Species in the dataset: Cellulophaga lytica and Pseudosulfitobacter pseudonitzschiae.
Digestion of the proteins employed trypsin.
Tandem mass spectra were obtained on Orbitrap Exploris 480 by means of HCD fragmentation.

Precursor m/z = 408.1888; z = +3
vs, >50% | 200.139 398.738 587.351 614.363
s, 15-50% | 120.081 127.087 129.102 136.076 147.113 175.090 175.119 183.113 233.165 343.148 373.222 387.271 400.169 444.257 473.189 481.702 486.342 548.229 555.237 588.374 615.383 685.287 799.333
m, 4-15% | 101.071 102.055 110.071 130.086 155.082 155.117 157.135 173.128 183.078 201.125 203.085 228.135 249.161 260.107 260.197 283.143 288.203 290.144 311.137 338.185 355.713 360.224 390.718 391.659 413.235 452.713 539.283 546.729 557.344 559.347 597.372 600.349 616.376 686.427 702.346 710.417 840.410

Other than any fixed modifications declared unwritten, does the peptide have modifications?
No, nothing to report.

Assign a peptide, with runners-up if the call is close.
LFYNHEEDR
Confidence: 99%
Lower-ranked matches: -

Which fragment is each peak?
ion	m/z
imm. E	102.055
imm. H	110.071
imm. F	120.081
imm. Y	136.076
y1	175.119
a2	233.165
y2	290.144
y5 2+	343.148
y6-NH3 2+	391.659
y6 2+	400.169
y7-NH3 2+	473.189
y7 2+	481.702
y8-NH3 2+	546.729
y4	548.229
y8 2+	555.237
y5	685.287
y6	799.333
Looks chimeric with: AMGLAPTR [z=2] - b2 203.085, b3 260.107, y3 373.222, y4 444.257, y5 557.344, y6 614.363